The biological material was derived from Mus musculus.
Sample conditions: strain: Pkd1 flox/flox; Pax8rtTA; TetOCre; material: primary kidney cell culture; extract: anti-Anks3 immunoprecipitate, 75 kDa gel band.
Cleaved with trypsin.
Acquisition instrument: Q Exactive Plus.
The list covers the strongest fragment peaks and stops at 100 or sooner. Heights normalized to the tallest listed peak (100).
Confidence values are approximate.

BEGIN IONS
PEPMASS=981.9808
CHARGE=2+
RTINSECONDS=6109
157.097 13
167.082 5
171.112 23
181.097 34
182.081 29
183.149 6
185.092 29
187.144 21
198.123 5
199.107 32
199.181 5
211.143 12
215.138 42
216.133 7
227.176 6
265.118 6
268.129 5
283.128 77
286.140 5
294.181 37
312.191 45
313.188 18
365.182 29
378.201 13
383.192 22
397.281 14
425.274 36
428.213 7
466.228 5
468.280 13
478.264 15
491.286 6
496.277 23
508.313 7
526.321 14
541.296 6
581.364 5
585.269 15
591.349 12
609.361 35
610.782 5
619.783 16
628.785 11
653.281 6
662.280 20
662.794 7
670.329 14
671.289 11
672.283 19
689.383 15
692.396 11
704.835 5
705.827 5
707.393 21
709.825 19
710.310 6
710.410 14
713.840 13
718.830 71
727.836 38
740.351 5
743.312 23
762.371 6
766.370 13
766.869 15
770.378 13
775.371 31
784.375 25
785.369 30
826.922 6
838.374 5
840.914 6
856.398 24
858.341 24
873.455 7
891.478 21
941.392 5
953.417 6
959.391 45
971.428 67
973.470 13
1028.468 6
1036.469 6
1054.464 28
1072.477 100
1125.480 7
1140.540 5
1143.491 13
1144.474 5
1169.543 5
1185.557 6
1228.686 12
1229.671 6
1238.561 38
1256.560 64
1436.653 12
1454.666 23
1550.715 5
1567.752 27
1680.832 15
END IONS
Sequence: IPSKDEDADTPSPTLLTY, probability 0.99
Modifications: none | Precursor error: +0.0 ppm | Matched intensity: 75% | Bonds covered: 13 of 17 | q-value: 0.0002 | Protein: Ladinin-1 (Lad1, P57016) | Protein positions: 356-373 | Species: Mus musculus | Termini: one end was not made by the enzyme | Order not fixed by the main ion series: I1-P2, S3-D5, P13-T14
Matched peaks:
1072.48,b10
283.13,y2
718.83,b14-H2O^2
971.43,b9
1256.56,b12
312.19,internal PTL
215.14,internal TL
727.84,b14^2
1238.56,b12-H2O
294.18,internal PTL-H2O
425.27,internal PTLL
609.36,internal PSPTLL
181.10,internal TP-H2O
199.11,internal TP
775.37,b15-H2O^2
785.37,b7
185.09,internal PS
182.08,y1
1054.46,b10-H2O
1567.75,b15
784.38,b15^2
856.40,b8
496.28,internal PSPTL
171.11,internal TP-CO
1454.67,b14
383.19,internal TPSP
707.39,y6
187.14,internal TL-CO
891.48,y8
672.28,internal PSKDED
313.19,internal PSK
619.78,b12-H2O^2
585.27,b11^2
689.38,y6-H2O
1680.83,b16
526.32,internal PTLLT
670.33,b6
378.20,y3-H2O
157.10,internal PS-CO
973.47,prec-NH3^2
211.14,b2
1436.65,b14-H2O
628.79,b12^2
428.21,internal PSKD
216.13,internal SK
541.30,b5
265.12,y2-H2O
491.29,y4-H2O
840.91,b16^2
183.15,a2
227.18,internal LL
953.42,b9-H2O
167.08,internal PS-H2O
198.12,internal SK-H2O
1169.54,b11
199.18,internal LL-CO
1550.72,b15-NH3
286.14,internal TPS
268.13,internal TPS-H2O